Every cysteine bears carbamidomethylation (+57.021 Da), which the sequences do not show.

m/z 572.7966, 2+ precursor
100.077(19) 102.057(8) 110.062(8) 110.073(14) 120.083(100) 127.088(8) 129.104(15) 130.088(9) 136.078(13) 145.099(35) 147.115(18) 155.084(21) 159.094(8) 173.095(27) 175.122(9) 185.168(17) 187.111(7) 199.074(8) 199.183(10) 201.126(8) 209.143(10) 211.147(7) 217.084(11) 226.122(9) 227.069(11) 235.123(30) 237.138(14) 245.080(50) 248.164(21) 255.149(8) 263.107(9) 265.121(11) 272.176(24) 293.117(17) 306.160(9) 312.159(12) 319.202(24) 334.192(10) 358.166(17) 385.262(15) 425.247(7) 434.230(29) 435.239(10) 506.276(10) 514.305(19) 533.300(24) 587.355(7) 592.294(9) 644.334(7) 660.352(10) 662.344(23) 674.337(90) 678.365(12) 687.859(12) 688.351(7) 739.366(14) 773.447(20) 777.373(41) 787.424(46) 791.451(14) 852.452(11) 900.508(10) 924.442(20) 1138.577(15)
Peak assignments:
ion	m/z
a1	102.057
y1	175.122
a2	217.084
b2-H2O	227.069
b2	245.080
y2-NH3	255.149
y2	272.176
b3	358.166
y3	385.262
y4	514.305
y5	674.337
y6	787.424
y7	900.508
Hits: {"EDIICELPR": 0.99}
PTMs: only the fixed ones | Chemical formula: C48H81N13O17S | Theoretical neutral mass: 1143.5594 Da | Precursor error: +16.8 ppm | Backbone bonds with an ion: 7 of 8 | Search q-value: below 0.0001 | Organism: Carnobacterium divergens | Order not shown by the fragments: E1-D2
Apparently also in the isolation window: ATAPHVTLFDEVDATK/3 at m/z 572.30, with y1 147.115, b2 173.095, y2 248.164, y3 319.202, y4 434.230, y5 533.300, y6 662.344, b7 678.365, y7 777.373, b8 791.451, y8 924.442, y10 1138.577

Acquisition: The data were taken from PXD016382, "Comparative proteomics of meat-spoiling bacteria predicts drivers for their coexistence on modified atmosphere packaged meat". Conditions of this sample: material: bacterial cells; medium: meat simulation medium; time: exponential growth phase. For digestion, trypsin was used. Fragment spectra were generated by HCD and measured on Q Exactive HF-X.